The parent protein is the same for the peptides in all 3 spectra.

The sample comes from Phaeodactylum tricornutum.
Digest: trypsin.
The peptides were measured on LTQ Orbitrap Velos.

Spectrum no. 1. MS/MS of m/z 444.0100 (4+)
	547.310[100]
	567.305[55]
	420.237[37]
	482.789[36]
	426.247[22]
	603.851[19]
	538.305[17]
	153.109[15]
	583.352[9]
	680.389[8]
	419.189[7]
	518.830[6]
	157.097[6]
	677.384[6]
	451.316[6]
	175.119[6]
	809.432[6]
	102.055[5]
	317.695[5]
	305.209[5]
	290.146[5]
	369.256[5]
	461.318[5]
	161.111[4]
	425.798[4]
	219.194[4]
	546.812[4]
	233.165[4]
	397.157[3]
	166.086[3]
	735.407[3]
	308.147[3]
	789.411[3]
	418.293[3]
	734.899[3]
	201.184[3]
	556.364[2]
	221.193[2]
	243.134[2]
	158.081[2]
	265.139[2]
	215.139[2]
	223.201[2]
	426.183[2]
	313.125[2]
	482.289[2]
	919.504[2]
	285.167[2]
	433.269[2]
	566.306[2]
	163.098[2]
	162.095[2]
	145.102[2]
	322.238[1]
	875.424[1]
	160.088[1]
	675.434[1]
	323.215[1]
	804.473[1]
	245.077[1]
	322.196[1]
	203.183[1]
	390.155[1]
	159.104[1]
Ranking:
- [+304.2054]-DFIELK[+304.2054]EDR (prob. 90%)
Labelled peaks:
	547.310[100] <y6^2+>
	567.305[55] <b2>
	420.237[37] <b1>
	482.789[36] <y5^2+>
	426.247[22] <y4^2+>
	603.851[19] <y7^2+>
	538.305[17] <y6-H2O^2+>
	153.109[15] <?>
	583.352[9] <?>
	680.389[8] <b3>
	419.189[7] <y3>
	518.830[6] <?>
	157.097[6] <?>
	677.384[6] <y8^2+>
	451.316[6] <?>
	175.119[6] <y1>
	809.432[6] <b4>
	102.055[5] <imm(E)>
	317.695[5] <?>
	305.209[5] <?>
	290.146[5] <y2>
	369.256[5] <?>
	461.318[5] <?>
	161.111[4] <?>
	425.798[4] <?>
	219.194[4] <?>
	546.812[4] <?>
	233.165[4] <?>
	397.157[3] <?>
	166.086[3] <?>
	735.407[3] <?>
	308.147[3] <?>
	789.411[3] <?>
	418.293[3] <?>
	734.899[3] <?>
	201.184[3] <?>
	556.364[2] <?>
	221.193[2] <?>
	243.134[2] <internal IE>
	158.081[2] <?>
	265.139[2] <?>
	215.139[2] <internal IE-CO>
	223.201[2] <?>
	426.183[2] <?>
	313.125[2] <?>
	482.289[2] <?>
	919.504[2] <?>
	285.167[2] <?>
	433.269[2] <?>
	566.306[2] <?>
	163.098[2] <?>
	162.095[2] <?>
	145.102[2] <?>
	322.238[1] <?>
	875.424[1] <?>
	160.088[1] <?>
	675.434[1] <internal ELK[+304.2054]>
	323.215[1] <?>
	804.473[1] <internal ELK[+304.2054]E>
	245.077[1] <internal ED>
	322.196[1] <y5^3+>
	203.183[1] <?>
	390.155[1] <?>
	159.104[1] <?>

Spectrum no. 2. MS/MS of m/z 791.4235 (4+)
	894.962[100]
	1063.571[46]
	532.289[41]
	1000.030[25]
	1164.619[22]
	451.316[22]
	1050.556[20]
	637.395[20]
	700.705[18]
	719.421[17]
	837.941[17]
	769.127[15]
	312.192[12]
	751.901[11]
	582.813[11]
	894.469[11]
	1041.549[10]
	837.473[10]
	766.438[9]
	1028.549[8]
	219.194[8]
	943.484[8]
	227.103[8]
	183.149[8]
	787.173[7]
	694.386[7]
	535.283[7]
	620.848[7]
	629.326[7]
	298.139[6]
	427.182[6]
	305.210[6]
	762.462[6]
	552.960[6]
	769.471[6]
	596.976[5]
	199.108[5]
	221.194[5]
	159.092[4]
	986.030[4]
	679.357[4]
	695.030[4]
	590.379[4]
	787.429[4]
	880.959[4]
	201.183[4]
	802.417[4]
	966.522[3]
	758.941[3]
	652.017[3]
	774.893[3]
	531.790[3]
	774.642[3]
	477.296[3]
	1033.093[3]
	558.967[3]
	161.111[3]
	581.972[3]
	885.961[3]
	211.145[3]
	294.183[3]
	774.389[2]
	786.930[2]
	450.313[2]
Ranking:
- [+304.2054]-STADEK[+304.2054]FDTANPITPEAEWK[+304.2054] (prob. 99%)
Labelled peaks:
	894.962[100] <b11^2+>
	1063.571[46] <y6>
	532.289[41] <y6^2+>
	1000.030[25] <b13^2+>
	1164.619[22] <y7>
	451.316[22] <y1>
	1050.556[20] <b14^2+>
	637.395[20] <y2>
	700.705[18] <?>
	719.421[17] <?>
	837.941[17] <b10^2+>
	769.127[15] <?>
	312.192[12] <internal PIT>
	751.901[11] <b8^2+>
	582.813[11] <y7^2+>
	894.469[11] <?>
	1041.549[10] <b14-H2O^2+>
	837.473[10] <y4>
	766.438[9] <y3>
	1028.549[8] <?>
	219.194[8] <?>
	943.484[8] <b12^2+>
	227.103[8] <internal PE>
	183.149[8] <internal PI-CO>
	787.173[7] <parent-NH3^4+>
	694.386[7] <b7^2+>
	535.283[7] <?>
	620.848[7] <b6^2+>
	629.326[7] <?>
	298.139[6] <internal PEA>
	427.182[6] <internal PEAE>
	305.210[6] <cleaved tag>
	762.462[6] <?>
	552.960[6] <?>
	769.471[6] <?>
	596.976[5] <?>
	199.108[5] <internal TP>
	221.194[5] <?>
	159.092[4] <imm(W)>
	986.030[4] <?>
	679.357[4] <b4>
	695.030[4] <?>
	590.379[4] <?>
	787.429[4] <parent-NH3^4+ 13C>
	880.959[4] <?>
	201.183[4] <?>
	802.417[4] <b9^2+>
	966.522[3] <y5>
	758.941[3] <?>
	652.017[3] <?>
	774.893[3] <?>
	531.790[3] <?>
	774.642[3] <?>
	477.296[3] <?>
	1033.093[3] <?>
	558.967[3] <?>
	161.111[3] <?>
	581.972[3] <?>
	885.961[3] <b11-H2O^2+>
	211.145[3] <internal PI>
	294.183[3] <internal PIT-H2O>
	774.389[2] <?>
	786.930[2] <?>
	450.313[2] <?>

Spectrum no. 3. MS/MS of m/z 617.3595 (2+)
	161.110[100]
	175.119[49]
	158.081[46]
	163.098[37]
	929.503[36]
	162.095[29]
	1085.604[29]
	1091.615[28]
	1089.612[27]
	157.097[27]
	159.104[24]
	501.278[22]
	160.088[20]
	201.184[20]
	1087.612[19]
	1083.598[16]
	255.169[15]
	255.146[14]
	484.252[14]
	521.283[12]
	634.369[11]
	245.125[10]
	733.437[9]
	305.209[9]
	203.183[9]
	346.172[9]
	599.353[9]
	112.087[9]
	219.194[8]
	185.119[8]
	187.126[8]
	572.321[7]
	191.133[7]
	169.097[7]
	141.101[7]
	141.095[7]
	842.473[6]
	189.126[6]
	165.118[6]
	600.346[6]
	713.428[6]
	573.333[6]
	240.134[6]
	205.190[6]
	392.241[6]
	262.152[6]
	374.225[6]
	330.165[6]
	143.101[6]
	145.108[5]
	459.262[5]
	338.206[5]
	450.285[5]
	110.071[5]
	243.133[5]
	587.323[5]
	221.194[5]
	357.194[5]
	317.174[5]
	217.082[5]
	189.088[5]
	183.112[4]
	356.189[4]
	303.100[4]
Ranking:
- [+304.2054]-SEIVPAASR (prob. 99%)
Labelled peaks:
	161.110[100] <?>
	175.119[49] <y1>
	158.081[46] <?>
	163.098[37] <?>
	929.503[36] <?>
	162.095[29] <?>
	1085.604[29] <?>
	1091.615[28] <?>
	1089.612[27] <?>
	157.097[27] <?>
	159.104[24] <?>
	501.278[22] <y5>
	160.088[20] <?>
	201.184[20] <?>
	1087.612[19] <?>
	1083.598[16] <?>
	255.169[15] <?>
	255.146[14] <?>
	484.252[14] <y5-NH3>
	521.283[12] <b2>
	634.369[11] <b3>
	245.125[10] <y2-NH3>
	733.437[9] <b4>
	305.209[9] <?>
	203.183[9] <?>
	346.172[9] <?>
	599.353[9] <?>
	112.087[9] <imm(R-NH3)>
	219.194[8] <?>
	185.119[8] <?>
	187.126[8] <?>
	572.321[7] <?>
	191.133[7] <?>
	169.097[7] <?>
	141.101[7] <?>
	141.095[7] <?>
	842.473[6] <y8>
	189.126[6] <?>
	165.118[6] <?>
	600.346[6] <y6>
	713.428[6] <y7>
	573.333[6] <?>
	240.134[6] <?>
	205.190[6] <?>
	392.241[6] <b1>
	262.152[6] <y2>
	374.225[6] <?>
	330.165[6] <?>
	143.101[6] <?>
	145.108[5] <?>
	459.262[5] <?>
	338.206[5] <?>
	450.285[5] <?>
	110.071[5] <?>
	243.133[5] <?>
	587.323[5] <?>
	221.194[5] <?>
	357.194[5] <?>
	317.174[5] <?>
	217.082[5] <?>
	189.088[5] <?>
	183.112[4] <?>
	356.189[4] <?>
	303.100[4] <?>

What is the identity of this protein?
Uncharacterized protein (PHATRDRAFT_42689, B7FP70).